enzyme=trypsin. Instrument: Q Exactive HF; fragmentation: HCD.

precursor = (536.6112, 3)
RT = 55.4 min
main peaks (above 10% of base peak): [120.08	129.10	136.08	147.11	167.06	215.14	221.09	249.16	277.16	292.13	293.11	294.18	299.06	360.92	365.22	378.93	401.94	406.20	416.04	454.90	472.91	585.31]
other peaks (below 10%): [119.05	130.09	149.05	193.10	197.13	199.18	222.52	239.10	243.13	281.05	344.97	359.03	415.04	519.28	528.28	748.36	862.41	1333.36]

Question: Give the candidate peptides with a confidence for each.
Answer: LYEIVQNYGYAFK - 0.99

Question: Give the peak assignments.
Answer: 147.11 -> y1+; 294.18 -> y2+; 365.22 -> y3+; 528.28 -> y4+; 585.31 -> y5+; 748.36 -> y6+; 862.41 -> y7+; 277.16 -> b2+; 406.20 -> b3+; 519.28 -> b4+; 129.10 -> y1-H2O+; 130.09 -> y1-NH3+; 249.16 -> a2+; 193.10 -> int(YG-CO); 215.14 -> int(EI-CO); 221.09 -> int(YG); 243.13 -> int(EI); 292.13 -> int(GYA); 293.11 -> int(YE); 120.08 -> imm. F; 136.08 -> imm. Y

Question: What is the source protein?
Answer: Cyanate hydratase (cyn1, A0A8S9A359), residues 105 to 117.

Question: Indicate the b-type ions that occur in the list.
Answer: b2, b3 and b4.

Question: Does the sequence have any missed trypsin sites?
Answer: No missed cleavages.

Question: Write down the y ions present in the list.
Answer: y1, y2, y3, y4, y5, y6 and y7.